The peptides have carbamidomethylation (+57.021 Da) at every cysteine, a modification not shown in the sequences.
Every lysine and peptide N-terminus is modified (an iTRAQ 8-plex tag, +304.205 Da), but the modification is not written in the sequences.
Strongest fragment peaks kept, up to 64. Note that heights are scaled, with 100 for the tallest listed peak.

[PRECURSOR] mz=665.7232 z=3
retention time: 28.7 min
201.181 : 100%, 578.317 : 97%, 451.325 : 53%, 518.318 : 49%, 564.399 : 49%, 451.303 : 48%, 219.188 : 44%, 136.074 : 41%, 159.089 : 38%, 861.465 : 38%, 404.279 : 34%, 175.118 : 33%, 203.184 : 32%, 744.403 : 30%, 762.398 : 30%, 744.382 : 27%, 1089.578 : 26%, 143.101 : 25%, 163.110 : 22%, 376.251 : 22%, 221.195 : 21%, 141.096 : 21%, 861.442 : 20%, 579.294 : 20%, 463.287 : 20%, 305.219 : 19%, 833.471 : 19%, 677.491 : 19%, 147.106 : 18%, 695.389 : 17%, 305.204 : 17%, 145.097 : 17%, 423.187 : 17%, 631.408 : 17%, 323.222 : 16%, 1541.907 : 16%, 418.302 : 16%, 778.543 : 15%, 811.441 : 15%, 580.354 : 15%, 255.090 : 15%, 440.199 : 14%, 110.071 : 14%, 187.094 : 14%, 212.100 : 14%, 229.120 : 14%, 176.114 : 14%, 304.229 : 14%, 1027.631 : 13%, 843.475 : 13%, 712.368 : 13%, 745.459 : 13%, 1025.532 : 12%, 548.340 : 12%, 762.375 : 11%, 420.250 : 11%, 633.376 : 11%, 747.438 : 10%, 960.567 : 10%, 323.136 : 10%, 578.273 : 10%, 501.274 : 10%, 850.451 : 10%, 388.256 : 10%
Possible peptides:
1. ASDPSVVEQTLLK (secure)
Mods: only the fixed ones
Molecular formula: C74[13C]14H151N21[15N]2O28
Calculated monoisotopic mass: 1994.1509 Da
Residues whose order the peaks leave open: P4-S5
Explained peaks: 376.251 -> b_1, 451.325 -> y_1, 463.287 -> b_2, 518.318 -> y_6^2, 564.399 -> y_2, 578.317 -> b_3, 677.491 -> y_3, 744.382 -> b_5-H2O, 762.398 -> b_5, 778.543 -> y_4, 833.471 -> a_6, 861.465 -> b_6, 1089.578 -> b_8

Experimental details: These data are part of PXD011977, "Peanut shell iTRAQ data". Species: Arachis hypogaea. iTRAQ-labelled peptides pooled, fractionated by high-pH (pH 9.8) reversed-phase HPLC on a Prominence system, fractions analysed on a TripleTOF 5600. Experimental condition: run type: fraction series; material: shell; extract: high-pH reversed-phase peptide fraction; itraq channels: mixed treatment conditions. Protease used: trypsin. MS/MS acquired on TripleTOF 5600.